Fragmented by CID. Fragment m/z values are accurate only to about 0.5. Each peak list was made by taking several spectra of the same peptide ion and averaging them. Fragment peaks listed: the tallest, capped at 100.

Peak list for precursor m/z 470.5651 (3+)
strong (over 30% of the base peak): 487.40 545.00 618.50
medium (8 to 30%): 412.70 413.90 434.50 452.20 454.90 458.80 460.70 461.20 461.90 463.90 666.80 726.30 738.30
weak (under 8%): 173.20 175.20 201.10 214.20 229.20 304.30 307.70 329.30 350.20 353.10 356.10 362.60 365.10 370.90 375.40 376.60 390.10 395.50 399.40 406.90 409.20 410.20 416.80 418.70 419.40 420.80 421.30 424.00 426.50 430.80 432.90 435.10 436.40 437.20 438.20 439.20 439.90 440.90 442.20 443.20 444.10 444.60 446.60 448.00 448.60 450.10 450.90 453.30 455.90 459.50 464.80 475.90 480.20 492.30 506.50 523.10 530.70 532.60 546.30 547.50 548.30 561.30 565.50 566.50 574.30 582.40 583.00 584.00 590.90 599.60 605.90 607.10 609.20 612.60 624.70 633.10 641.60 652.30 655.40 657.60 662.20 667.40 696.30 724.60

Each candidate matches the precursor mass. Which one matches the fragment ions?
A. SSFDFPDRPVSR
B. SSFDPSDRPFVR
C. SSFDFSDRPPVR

Candidate A.

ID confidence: very high
What each peak is:
- 412.70: y10 3+
- 413.90: y7 2+
- 487.40: y8 2+
- 545.00: y9 2+
- 618.50: y10 2+ or b11 2+